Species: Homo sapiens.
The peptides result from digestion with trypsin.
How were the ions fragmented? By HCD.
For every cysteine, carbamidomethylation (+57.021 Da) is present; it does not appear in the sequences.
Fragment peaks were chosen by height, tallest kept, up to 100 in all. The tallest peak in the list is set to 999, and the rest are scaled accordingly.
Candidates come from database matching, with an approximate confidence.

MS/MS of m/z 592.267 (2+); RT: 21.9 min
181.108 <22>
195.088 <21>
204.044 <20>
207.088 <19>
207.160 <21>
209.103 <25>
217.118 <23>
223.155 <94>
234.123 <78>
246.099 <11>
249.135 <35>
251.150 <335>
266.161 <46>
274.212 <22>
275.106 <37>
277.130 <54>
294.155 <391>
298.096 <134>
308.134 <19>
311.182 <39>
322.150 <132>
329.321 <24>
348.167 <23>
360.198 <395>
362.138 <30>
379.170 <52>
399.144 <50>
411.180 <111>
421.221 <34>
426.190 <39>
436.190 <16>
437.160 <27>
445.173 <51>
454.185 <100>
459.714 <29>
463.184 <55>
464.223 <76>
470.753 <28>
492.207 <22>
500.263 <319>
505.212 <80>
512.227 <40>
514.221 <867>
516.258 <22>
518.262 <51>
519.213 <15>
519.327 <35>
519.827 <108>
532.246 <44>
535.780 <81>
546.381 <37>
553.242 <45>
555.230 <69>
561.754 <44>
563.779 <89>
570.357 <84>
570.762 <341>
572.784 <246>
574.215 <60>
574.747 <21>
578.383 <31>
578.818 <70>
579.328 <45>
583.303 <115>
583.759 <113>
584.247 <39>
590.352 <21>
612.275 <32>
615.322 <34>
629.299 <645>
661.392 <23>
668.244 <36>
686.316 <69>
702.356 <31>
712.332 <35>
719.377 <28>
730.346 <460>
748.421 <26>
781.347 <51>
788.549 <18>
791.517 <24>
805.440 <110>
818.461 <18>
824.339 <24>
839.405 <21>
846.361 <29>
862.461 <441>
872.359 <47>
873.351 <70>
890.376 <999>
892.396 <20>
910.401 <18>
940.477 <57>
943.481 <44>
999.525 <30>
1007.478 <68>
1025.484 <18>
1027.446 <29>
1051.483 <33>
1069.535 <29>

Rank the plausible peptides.
[Carbamyl]-LHCTPGDGQR [secure, 99%]

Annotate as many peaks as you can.
890.376 y(8), 514.221 y(9)^2, 629.299 y(6), 730.346 y(7), 360.198 y(3), 294.155 b(2), 298.096 internal HC, 583.759 parent-17^2, 454.185 b(3), 505.212 b(9)^2, 873.351 y(8)-17, 555.230 b(4), 399.144 internal HCT, 872.359 y(8)-18, 266.161 a(2), 532.246 y(5), 426.190 a(3), 712.332 y(7)-18, 612.275 y(6)-17, 824.339 b(7)

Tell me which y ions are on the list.
y3, y5, y6, y7, y8 and y9.

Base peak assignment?
The ion at m/z 890.376 is y(8), corresponding to the last 8 residues (CTPGDGQR), charge 1+.

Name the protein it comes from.
2',5'-phosphodiesterase 12 (PDE12, Q6L8Q7), residues 248 to 257.

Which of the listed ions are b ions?
b2, b3, b4, b7 and b9.